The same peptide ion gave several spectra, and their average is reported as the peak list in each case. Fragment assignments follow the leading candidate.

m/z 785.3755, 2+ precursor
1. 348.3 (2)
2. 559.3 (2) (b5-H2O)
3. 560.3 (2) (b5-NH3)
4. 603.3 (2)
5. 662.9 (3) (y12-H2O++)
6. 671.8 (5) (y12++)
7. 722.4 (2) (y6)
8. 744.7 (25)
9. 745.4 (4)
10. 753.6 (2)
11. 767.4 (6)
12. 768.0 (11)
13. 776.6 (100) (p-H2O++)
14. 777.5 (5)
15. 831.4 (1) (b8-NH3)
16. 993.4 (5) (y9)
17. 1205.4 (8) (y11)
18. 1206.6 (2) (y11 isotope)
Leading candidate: QVHPDTGISNQAM[+15.9949]R
Reliability: very likely, 90%
Modified residues: oxidation on M13
Formula: C63H104N22O23S
Calculated monoisotopic mass: 1568.7365 Da
Cleavages seen: 4 of 13
Source protein: Histone H2B-alpha (htb1, P04913)
Residues: 47-60
Residues whose order the peaks leave open: Q1-V2, P4-D5, T6-I8, S9-R14

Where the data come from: Source organism: Schizosaccharomyces pombe. Fragmented by CID. Fragment masses are of low resolution, good to about 0.5 m/z.